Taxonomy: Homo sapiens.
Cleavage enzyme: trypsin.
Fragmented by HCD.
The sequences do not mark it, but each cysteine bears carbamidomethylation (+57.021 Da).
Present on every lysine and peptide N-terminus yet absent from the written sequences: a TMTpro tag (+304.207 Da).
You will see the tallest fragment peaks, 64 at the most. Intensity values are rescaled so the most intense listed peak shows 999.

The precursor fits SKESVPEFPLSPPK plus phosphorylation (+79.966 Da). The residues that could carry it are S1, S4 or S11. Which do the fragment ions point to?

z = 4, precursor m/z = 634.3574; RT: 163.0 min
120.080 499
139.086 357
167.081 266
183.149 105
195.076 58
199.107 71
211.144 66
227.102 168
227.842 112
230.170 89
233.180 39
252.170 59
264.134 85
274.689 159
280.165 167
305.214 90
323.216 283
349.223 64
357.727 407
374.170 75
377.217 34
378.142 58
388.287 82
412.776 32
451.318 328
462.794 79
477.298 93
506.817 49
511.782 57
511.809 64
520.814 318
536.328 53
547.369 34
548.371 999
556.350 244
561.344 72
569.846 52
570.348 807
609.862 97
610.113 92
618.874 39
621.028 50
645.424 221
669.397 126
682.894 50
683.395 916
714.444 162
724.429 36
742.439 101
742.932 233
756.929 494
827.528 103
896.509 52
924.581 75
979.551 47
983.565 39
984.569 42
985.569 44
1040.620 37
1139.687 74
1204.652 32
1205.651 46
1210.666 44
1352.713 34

b5 2+ at 570.348, b7 2+ at 683.395 and b8 2+ at 756.929 will fit S11 but will not fit S4. Checked against b5 2+ at 570.348, b7 2+ at 683.395 and b8 2+ at 756.929: S11 fits, no fit for S1. It sits on S11: SKESVPEFPLS[+79.9663]PPK.

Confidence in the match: confident, 99%
Assignments: 120.080 (imm F), 183.149 (internal-PL-CO), 199.107 (internal-PE-CO), 211.144 (internal-PL), 227.102 (internal-PE), 274.689 (y2 2+), 305.214 (whole tag), 323.216 (y3 2+), 357.727 (y4-H3PO4 2+), 374.170 (internal-PEF), 378.142 (internal-PLS[+79.9663]), 412.776 (b2 2+), 451.318 (y1), 462.794 (y6-H3PO4 2+), 477.298 (b3 2+), 511.782 (y6 2+), 511.809 (b4-H2O 2+), 520.814 (b4 2+), 536.328 (y7-H3PO4 2+), 548.371 (y2), 561.344 (b5-H2O 2+), 570.348 (b5 2+), 609.862 (parent-H3PO4 4+), 610.113 (parent-H3PO4 4+ M+1), 618.874 (b6 2+), 645.424 (y3), 683.395 (b7 2+), 714.444 (y4-H3PO4), 756.929 (b8 2+), 827.528 (y5-H3PO4), 896.509 (b11-H3PO4 2+), 924.581 (y6-H3PO4), 1040.620 (b4), 1139.687 (b5)